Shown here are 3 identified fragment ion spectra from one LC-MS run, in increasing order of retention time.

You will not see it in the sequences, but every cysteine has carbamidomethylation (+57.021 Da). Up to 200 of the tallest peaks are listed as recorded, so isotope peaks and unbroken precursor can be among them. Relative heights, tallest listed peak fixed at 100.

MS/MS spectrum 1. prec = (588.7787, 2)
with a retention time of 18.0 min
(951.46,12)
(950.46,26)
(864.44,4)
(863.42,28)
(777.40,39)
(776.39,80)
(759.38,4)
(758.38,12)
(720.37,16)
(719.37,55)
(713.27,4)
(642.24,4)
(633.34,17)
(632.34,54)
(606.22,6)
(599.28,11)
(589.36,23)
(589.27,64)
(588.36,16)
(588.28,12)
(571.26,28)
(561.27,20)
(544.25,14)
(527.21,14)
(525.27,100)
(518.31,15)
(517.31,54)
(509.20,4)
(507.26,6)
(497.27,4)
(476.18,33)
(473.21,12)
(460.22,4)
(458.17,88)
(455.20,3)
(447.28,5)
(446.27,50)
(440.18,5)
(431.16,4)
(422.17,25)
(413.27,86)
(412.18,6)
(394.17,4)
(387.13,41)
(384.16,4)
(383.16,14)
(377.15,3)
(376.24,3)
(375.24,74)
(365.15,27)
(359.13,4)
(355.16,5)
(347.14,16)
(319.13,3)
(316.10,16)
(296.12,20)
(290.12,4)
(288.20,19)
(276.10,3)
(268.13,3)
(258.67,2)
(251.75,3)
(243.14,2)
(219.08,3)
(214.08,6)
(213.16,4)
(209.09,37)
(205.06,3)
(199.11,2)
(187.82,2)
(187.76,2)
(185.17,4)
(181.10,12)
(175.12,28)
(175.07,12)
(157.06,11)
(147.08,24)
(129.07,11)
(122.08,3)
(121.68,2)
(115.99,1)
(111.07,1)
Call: EPSSGSDAASIR - almost certain
Mods: none
Peak annotations: internal SS-CO at 147.08; internal SS-H2O at 157.06; internal SS at 175.07; y1 at 175.12; a2 at 199.11; b2-H2O at 209.09; y2 at 288.20; b3-H2O at 296.12; y3 at 375.24; y3+i at 376.24; b4-H2O at 383.16; b4-H2O+i at 384.16; b5-H2O at 440.18; y4 at 446.27; y4+i at 447.28; y5 at 517.31; y5+i at 518.31; b6-H2O at 527.21; y6 at 632.34; y6+i at 633.34; b7-H2O at 642.24; b8-H2O at 713.27; y7 at 719.37; y7+i at 720.37; y8-H2O at 758.38; y8-H2O+i at 759.38; y8 at 776.39; y8+i at 777.40; y9 at 863.42; y10 at 950.46; y10+i at 951.46

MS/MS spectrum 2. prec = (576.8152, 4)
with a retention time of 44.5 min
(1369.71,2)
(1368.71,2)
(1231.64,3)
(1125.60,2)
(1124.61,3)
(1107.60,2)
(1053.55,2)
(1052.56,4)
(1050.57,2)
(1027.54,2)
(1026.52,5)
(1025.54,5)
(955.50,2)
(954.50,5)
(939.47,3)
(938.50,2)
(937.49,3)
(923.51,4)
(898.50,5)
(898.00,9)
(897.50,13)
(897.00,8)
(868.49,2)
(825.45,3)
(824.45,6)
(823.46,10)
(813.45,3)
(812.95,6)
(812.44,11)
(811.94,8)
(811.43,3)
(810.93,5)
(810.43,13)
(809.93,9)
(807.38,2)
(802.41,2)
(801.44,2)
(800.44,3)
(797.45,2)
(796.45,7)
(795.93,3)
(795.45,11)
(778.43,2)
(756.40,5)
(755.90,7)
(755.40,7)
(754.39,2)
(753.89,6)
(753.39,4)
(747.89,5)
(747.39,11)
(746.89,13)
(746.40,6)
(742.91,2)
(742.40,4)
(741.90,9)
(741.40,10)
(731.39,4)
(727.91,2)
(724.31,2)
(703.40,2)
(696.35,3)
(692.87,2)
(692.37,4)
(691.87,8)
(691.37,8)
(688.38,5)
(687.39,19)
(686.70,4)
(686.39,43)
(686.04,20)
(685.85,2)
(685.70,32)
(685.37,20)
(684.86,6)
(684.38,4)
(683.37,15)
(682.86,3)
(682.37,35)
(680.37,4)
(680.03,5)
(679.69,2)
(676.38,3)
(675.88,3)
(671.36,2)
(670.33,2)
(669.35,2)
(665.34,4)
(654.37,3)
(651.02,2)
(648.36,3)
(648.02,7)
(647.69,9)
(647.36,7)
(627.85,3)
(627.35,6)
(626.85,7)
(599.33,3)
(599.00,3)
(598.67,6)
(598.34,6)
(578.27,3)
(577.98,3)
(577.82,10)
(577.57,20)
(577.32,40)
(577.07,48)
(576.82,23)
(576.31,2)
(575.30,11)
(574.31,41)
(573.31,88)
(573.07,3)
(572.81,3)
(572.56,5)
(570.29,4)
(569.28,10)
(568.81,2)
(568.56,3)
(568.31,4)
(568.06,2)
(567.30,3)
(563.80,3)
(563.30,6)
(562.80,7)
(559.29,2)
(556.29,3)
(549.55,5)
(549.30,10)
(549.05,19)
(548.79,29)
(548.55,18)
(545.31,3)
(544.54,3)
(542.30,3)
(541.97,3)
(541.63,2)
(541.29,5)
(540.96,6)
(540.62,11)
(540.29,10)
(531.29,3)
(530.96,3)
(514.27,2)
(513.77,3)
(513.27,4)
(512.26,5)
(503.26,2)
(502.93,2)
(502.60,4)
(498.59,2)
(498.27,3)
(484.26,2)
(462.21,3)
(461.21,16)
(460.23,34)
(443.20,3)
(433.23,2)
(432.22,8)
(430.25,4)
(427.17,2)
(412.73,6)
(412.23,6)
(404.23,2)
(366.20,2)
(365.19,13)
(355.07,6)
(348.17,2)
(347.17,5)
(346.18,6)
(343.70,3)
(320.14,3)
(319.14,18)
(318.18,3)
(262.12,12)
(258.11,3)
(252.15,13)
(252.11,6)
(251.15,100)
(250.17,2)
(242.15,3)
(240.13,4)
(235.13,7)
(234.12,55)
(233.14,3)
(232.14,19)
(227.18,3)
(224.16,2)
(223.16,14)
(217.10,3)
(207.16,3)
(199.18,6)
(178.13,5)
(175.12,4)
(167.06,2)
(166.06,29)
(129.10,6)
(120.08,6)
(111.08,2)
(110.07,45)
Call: IHNFGLIQEKLARMVMLQY - almost certain
Mods: none
Peak annotations: immonium H at 110.07; immonium H+i at 111.08; immonium F at 120.08; a2 at 223.16; a2+i at 224.16; b2 at 251.15; b2+i at 252.15; internal FGL at 318.18; internal NFG at 319.14; internal NFG+i at 320.14; b3-NH3 at 348.17; b3 at 365.19; b3+i at 366.20; internal NFGL at 432.22; internal NFGL+i at 433.23; a4 at 484.26; b4 at 512.26; a5 at 541.29; a5+i at 542.30; y18^4 at 548.55; y18^4+i at 548.79; y18^4+2i at 549.05; y18^4+3i at 549.30; y9^2 at 562.80; y9^2+i at 563.30; y9^2+2i at 563.80; b5 at 569.28; b5+i at 570.29; prec-NH3^4 at 572.56; prec-NH3^4+i at 572.81; prec^4 at 576.82; prec^4+i at 577.07; prec^4+2i at 577.32; prec^4+3i at 577.57; y15^3 at 598.34; y15^3+i at 598.67; y15^3+2i at 599.00; y15^3+3i at 599.33; y10^2 at 626.85; y10^2+i at 627.35; y10^2+2i at 627.85; y16^3 at 647.36; y16^3+i at 647.69; y16^3+2i at 648.02; y16^3+3i at 648.36; a6 at 654.37; b6-NH3 at 665.34; b6 at 682.37; b6+i at 683.37; b6+2i at 684.38; y17^3 at 685.37; y17^3+i at 685.70; y17^3+2i at 686.04; y11^2 at 691.37; y11^2+i at 691.87; y11^2+2i at 692.37; y11^2+3i at 692.87; y12-H2O^2 at 746.40; y12-NH3^2 at 746.89; y12-NH3^2+i at 747.39; y12-NH3^2+2i at 747.89; y12^2 at 755.40; y12^2+i at 755.90; y12^2+2i at 756.40; b7-NH3 at 778.43; b7 at 795.45; b7+i at 796.45; b7+2i at 797.45; y13^2 at 811.94; y13^2+i at 812.44; y13^2+2i at 812.95; y13^2+3i at 813.45; y14^2 at 868.49; y15^2 at 897.00; y15^2+i at 897.50; y15^2+2i at 898.00; y15^2+3i at 898.50; b8 at 923.51; b9 at 1052.56; y9 at 1124.61; y9+i at 1125.60

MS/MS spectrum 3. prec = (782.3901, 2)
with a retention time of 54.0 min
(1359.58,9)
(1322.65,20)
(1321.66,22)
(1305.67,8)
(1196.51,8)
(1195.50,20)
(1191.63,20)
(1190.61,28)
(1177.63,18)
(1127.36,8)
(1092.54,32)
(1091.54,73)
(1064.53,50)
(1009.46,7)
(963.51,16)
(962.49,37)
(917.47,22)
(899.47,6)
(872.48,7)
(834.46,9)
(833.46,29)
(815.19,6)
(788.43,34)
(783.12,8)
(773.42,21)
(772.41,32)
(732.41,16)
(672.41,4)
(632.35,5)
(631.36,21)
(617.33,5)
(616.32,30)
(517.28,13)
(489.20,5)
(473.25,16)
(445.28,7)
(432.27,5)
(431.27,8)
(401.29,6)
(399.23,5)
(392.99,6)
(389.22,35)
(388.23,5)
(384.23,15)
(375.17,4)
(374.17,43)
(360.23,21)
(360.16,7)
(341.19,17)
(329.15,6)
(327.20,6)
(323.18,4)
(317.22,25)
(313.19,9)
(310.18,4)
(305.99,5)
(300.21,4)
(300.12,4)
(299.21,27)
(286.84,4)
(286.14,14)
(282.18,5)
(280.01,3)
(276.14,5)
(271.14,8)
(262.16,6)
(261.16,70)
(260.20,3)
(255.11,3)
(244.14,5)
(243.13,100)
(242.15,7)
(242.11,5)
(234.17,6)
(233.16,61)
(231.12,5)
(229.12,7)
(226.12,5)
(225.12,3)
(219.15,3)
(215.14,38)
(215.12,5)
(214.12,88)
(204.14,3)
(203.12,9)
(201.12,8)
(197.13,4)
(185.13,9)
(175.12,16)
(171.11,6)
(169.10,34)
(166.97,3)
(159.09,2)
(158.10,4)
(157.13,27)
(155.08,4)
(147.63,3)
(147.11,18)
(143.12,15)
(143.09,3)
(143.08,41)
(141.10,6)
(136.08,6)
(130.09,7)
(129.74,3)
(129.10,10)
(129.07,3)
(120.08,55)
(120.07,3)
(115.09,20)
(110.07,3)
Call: LEMVEETTWQGLK - almost certain
Mods: none
Peak annotations: y1-H2O at 129.10; y1-NH3 at 130.09; y1 at 147.11; immonium W at 159.09; a2 at 215.14; b2-H2O at 225.12; b2 at 243.13; b2+i at 244.14; y2 at 260.20; y3-H2O at 299.21; y3-H2O+i at 300.21; y3 at 317.22; internal EMV at 360.16; b3 at 374.17; b3+i at 375.17; y4 at 445.28; b4 at 473.25; internal EMVE at 489.20; y5 at 631.36; y6 at 732.41; y7 at 833.46; y7+i at 834.46; y8 at 962.49; y9 at 1091.54; y9+i at 1092.54; y10 at 1190.61; y11 at 1321.66; y11+i at 1322.65

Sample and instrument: The sample is from Homo sapiens. Fragmentation type: HCD.